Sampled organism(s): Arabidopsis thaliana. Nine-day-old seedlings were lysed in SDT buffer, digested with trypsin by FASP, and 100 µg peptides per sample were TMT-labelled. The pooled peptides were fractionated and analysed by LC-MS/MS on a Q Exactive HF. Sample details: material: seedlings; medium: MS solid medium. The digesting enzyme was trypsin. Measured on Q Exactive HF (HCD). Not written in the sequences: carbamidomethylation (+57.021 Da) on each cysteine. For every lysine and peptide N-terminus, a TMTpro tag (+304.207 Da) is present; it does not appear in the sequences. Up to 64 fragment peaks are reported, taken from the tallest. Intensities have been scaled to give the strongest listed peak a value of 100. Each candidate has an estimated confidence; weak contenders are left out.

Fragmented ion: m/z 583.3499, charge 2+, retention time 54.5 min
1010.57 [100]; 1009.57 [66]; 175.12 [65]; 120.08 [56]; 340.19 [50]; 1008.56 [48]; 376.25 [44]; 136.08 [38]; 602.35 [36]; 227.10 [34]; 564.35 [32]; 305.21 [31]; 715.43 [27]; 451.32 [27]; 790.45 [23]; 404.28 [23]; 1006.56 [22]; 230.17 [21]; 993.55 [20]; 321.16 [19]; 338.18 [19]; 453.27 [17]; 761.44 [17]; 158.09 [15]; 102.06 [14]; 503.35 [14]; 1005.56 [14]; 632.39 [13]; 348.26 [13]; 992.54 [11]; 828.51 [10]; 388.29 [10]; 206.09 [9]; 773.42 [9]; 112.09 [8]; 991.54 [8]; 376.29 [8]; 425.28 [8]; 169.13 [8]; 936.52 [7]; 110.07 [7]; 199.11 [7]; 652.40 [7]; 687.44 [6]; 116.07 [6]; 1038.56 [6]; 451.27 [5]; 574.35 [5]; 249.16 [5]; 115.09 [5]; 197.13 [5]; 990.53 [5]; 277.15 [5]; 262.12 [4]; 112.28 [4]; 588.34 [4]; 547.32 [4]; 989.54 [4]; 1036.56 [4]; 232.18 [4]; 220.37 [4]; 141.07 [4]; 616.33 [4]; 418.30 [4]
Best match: APELLYR
Confidence: 0.99
Calculated mass: 1164.6827 Da
Share of listed intensity explained: 43%
Measured neutral mass: 1164.685 Da
Stretches of unproven order: P2-E3
Fragment assignments: 102.06: Imm-E; 112.09: Imm-R-NH3; 136.08: Imm-Y; 158.09: y1-NH3; 175.12: y1; 305.21: intact tag; 321.16: y2-NH3; 338.18: y2; 340.19: internal PEL; 348.26: a1; 376.25: b1; 451.27: y3; 453.27: internal PELL; 547.32: y4-NH3; 564.35: y4; 602.35: b3; 616.33: internal PELLY; 687.44: a4; 715.43: b4; 773.42: y6-NH3; 790.45: y6; 828.51: b5